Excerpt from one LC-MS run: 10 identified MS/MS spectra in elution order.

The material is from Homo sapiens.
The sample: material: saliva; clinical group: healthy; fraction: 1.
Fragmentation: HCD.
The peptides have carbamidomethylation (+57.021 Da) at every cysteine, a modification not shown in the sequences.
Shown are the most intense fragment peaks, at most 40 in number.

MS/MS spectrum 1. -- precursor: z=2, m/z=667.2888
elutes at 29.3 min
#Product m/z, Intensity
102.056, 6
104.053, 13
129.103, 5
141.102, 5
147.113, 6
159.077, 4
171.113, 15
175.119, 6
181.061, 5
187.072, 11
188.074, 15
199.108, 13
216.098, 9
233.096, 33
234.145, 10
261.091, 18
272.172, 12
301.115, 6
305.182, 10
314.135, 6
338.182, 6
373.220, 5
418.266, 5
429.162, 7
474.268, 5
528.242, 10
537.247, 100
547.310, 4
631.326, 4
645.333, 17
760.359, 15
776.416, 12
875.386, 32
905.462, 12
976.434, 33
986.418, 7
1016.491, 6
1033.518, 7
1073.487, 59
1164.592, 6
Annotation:
- y1, 175.119
- y2, 272.172
- y3, 373.220
- y4, 474.268
- y6, 645.333
- y7, 760.359
- y8, 875.386
- y9, 976.434
- y10, 1073.487
- y10^2, 537.247
- b2, 261.091
- y10-H2O^2, 528.242
- a2, 233.096
- internal PT-CO, 171.113
- internal PT, 199.108
- internal NT, 216.098
- internal PTD, 314.135
- internal PTDD, 429.162
- imm E, 102.056
- imm M, 104.053
Sequences that fit:
  MEPTDDGNTTPR (0.99)
Taxon: Homo sapiens

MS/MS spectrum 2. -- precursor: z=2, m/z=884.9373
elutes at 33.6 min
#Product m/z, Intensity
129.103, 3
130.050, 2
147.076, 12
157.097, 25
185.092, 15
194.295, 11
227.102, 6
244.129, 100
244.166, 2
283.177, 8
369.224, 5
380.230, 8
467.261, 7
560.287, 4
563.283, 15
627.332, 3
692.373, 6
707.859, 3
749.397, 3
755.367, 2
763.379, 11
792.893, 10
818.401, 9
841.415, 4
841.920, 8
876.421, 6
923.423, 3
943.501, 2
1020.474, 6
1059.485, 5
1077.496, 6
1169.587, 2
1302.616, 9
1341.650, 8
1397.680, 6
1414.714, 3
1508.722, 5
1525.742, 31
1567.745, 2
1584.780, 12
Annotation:
- y1, 147.076
- y2, 244.129
- y9, 923.423
- y10, 1020.474
- y11, 1077.496
- y13, 1302.616
- y16, 1584.780
- y16^2, 792.893
- y17^2, 841.415
- b2, 185.092
- b5, 467.261
- b7, 692.373
- b8, 749.397
- b10, 943.501
- b12, 1169.587
- b15, 1397.680
- b16, 1525.742
- b16^2, 763.379
- y1-NH3, 130.050
- y2-NH3, 227.102
- y16-NH3, 1567.745
- b16-NH3, 1508.722
- a2, 157.097
- precursor-NH3^2, 876.421
- internal PGK, 283.177
- internal PPGK, 380.230
- y17^2 isotope, 841.920
Sequences that fit:
  SPPGKPQGPPPQ(deam)GGNQPQ (0.90)
  SPPGKPQGPPPQGGN(deam)QPQ (0.05)

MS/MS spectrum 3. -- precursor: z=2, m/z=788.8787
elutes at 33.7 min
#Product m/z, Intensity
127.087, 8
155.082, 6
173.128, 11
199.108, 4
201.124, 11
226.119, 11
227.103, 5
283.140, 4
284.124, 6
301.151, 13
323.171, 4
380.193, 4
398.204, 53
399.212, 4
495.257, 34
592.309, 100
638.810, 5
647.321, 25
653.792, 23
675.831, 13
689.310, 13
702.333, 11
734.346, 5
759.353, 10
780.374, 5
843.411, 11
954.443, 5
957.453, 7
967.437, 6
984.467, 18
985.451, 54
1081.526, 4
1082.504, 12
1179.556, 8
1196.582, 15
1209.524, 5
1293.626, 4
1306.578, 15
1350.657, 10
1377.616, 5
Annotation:
- y3, 301.151
- y4, 398.204
- y5, 495.257
- y6, 592.309
- y9, 843.411
- y12, 1196.582
- y13, 1293.626
- y13^2, 647.321
- y14, 1350.657
- y14^2, 675.831
- b2, 227.103
- b3, 284.124
- b7, 734.346
- b10, 985.451
- b11, 1082.504
- b12, 1179.556
- b13^2, 638.810
- y3-H2O, 283.140
- y4-H2O, 380.193
- y10-NH3, 954.443
- b10-H2O, 967.437
- a2, 199.108
- a10, 957.453
- internal GP-CO, 127.087
- internal GP, 155.082
- internal PQ, 226.119
- internal PPQ, 323.171
Sequences that fit:
  PQ(deam)GPPQQGGHPPPPQG (0.99)
Taxon: Homo sapiens

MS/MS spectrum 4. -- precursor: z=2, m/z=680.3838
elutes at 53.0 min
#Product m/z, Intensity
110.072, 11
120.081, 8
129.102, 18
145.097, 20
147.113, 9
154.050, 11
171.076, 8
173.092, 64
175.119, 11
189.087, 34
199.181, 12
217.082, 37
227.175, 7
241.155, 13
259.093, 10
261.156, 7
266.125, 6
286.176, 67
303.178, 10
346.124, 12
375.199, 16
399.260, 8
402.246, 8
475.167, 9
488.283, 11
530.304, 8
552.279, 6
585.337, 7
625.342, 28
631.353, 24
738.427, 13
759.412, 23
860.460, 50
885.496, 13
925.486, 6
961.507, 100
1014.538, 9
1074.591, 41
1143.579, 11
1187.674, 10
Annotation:
- y1, 175.119
- y2, 303.178
- y3, 402.246
- y4, 530.304
- y5, 631.353
- y6, 759.412
- y7, 860.460
- y8, 961.507
- y9, 1074.591
- y10, 1187.674
- b2, 173.092
- b3, 286.176
- b4, 399.260
- y10-H2O^2, 585.337
- a2, 145.097
- internal LL-CO, 199.181
- internal LL, 227.175
Sequences that fit:
  TALLTTQTQVQR (0.99)
Taxon: Homo sapiens

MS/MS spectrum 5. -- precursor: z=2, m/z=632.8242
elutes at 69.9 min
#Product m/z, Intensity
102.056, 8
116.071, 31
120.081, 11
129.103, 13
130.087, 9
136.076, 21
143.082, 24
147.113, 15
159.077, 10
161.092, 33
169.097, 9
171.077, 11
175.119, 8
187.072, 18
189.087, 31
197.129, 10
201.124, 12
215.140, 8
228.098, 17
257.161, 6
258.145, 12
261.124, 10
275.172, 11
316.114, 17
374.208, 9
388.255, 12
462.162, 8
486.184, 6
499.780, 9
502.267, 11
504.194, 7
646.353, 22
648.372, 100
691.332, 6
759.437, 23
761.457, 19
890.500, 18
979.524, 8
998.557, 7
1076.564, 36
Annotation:
- y1, 147.113
- y2, 275.172
- y3, 388.255
- y5, 648.372
- y6, 761.457
- y7, 890.500
- y9, 1076.564
- b2, 189.087
- b5, 504.194
- y1-H2O, 129.103
- y1-NH3, 130.087
- y2-H2O, 257.161
- y2-NH3, 258.145
- b2-H2O, 171.077
- b3-H2O, 228.098
- b5-H2O, 486.184
- a2, 161.092
- internal TG, 159.077
- internal GE, 187.072
- internal PY, 261.124
- internal GEE, 316.114
- internal IPY, 374.208
- internal PYLQ, 502.267
- imm E, 102.056
- imm Y, 136.076
Sequences that fit:
  STGEEIPYLQK (0.99)
Taxon: Homo sapiens

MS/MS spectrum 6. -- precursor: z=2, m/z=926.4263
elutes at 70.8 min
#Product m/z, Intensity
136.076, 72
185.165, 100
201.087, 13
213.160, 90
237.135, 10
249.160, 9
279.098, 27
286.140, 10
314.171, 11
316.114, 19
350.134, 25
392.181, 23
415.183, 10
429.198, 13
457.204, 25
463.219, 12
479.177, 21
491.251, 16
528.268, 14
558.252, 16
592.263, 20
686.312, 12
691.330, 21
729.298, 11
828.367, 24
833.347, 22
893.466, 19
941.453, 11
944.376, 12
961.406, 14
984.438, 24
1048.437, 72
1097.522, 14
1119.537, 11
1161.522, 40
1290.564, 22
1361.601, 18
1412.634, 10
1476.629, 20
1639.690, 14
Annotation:
- y4, 457.204
- y5, 558.252
- y6, 686.312
- y7, 833.347
- y8, 961.406
- y9, 1048.437
- y10, 1161.522
- y11, 1290.564
- y12, 1361.601
- y13, 1476.629
- y14, 1639.690
- b2, 213.160
- b4, 491.251
- b6, 691.330
- y8-NH3, 944.376
- y9-CH4SO, 984.438
- y10-CH4SO, 1097.522
- y13-CH4SO, 1412.634
- a2, 185.165
- internal AE, 201.087
- internal HV, 237.135
- internal YD, 279.098
- internal AEL, 314.171
- internal DAE, 316.114
- internal YDA, 350.134
- internal LYD, 392.181
- internal DAEL, 429.198
- internal LYDA, 463.219
- internal YDAE, 479.177
- imm Y, 136.076
Sequences that fit:
  VLYDAELSQM(ox)QTHVSD (0.99)
Taxon: Homo sapiens

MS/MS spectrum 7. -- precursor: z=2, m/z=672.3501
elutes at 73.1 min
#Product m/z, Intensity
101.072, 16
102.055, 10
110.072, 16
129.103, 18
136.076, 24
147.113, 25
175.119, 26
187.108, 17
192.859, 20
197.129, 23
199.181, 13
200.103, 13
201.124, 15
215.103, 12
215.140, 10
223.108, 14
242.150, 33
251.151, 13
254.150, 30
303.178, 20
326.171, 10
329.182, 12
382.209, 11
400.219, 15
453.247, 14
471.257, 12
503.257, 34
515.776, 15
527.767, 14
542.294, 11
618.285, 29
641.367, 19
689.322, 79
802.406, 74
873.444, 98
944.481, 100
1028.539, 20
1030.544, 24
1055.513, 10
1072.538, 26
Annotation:
- y1, 175.119
- y2, 303.178
- y4, 503.257
- y5, 618.285
- y6, 689.322
- y7, 802.406
- y8, 873.444
- y9, 944.481
- y10, 1072.538
- b4, 400.219
- b5, 471.257
- b6, 542.294
- y10-NH3, 1055.513
- y10-H2O^2, 527.767
- b3-H2O, 254.150
- b4-H2O, 382.209
- b5-H2O, 453.247
- internal QA, 200.103
- internal SL, 201.124
- internal LQ, 242.150
- internal SLQ, 329.182
- imm Q, 101.072
- imm E, 102.055
Sequences that fit:
  ASLQAAIADAEQR (0.99)
Taxon: Homo sapiens

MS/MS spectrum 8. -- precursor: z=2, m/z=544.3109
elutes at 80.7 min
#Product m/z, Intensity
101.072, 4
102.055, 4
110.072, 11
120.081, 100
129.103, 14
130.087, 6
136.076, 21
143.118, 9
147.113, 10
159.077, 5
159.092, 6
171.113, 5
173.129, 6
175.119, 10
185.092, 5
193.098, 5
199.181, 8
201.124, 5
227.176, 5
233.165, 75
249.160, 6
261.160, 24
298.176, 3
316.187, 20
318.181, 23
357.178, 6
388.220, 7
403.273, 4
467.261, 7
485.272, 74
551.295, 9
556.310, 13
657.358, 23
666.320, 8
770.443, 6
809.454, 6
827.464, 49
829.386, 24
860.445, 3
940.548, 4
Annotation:
- y1, 147.113
- y4, 388.220
- y5, 485.272
- y6, 556.310
- y7, 657.358
- y8, 770.443
- y9, 827.464
- y10, 940.548
- b2, 261.160
- b3, 318.181
- y1-H2O, 129.103
- y1-NH3, 130.087
- y5-H2O, 467.261
- y9-H2O, 809.454
- a2, 233.165
- internal LG-CO, 143.118
- internal LG, 171.113
- imm F, 120.081
Sequences that fit:
  FLGLTAPPGSK (0.99)
Taxon: Homo sapiens

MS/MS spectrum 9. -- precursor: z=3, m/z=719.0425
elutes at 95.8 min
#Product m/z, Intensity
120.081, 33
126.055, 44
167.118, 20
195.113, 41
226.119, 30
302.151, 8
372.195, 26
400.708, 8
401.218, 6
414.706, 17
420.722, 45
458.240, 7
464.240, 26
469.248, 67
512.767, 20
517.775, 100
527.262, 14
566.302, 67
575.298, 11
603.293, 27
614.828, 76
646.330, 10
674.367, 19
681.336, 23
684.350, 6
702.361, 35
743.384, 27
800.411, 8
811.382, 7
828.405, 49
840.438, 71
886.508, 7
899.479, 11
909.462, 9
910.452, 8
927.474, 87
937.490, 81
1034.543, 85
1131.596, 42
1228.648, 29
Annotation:
- y6, 646.330
- y7, 743.384
- y7^2, 372.195
- y8, 840.438
- y8^2, 420.722
- y9, 937.490
- y9^2, 469.248
- y10, 1034.543
- y10^2, 517.775
- y11, 1131.596
- y11^2, 566.302
- y12, 1228.648
- y12^2, 614.828
- b2, 226.119
- b5, 527.262
- b7, 681.336
- b8, 828.405
- b9, 927.474
- b8-NH3, 811.382
- b9-H2O, 909.462
- b9-NH3, 910.452
- a8, 800.411
- a9, 899.479
- internal PP-CO, 167.118
- internal PP, 195.113
- internal PFG, 302.151
- internal PGFV, 401.218
- internal PFGPGF, 603.293
- imm F, 120.081
Sequences that fit:
  PQPFGPGFVPPPPPPPYGPGR (0.99)
Taxon: Homo sapiens

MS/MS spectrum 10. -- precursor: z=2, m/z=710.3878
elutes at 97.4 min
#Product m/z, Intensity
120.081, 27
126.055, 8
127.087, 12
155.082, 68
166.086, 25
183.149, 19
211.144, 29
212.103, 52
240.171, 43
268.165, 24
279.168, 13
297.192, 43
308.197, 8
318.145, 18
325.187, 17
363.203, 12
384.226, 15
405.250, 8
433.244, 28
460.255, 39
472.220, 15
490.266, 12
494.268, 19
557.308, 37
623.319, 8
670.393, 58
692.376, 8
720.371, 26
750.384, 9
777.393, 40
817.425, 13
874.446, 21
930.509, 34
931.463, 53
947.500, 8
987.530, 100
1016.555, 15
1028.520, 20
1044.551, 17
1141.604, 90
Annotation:
- y1, 166.086
- y2, 279.168
- y4, 433.244
- y5, 490.266
- y7, 750.384
- b2, 211.144
- b3, 308.197
- b4, 405.250
- b7, 670.393
- b9, 930.509
- b10, 987.530
- b12, 1141.604
- a2, 183.149
- internal GP-CO, 127.087
- internal GP, 155.082
- internal GPG, 212.103
- internal PGI, 268.165
- internal PYG, 318.145
- internal GPGI, 325.187
- internal PPPA, 363.203
- internal PPPPA, 460.255
- internal PYGPG, 472.220
- internal PPPPPA, 557.308
- internal PPPAPY, 623.319
- imm F, 120.081
Sequences that fit:
  IPPPPPAPYGPGIF (0.99)
Taxon: Homo sapiens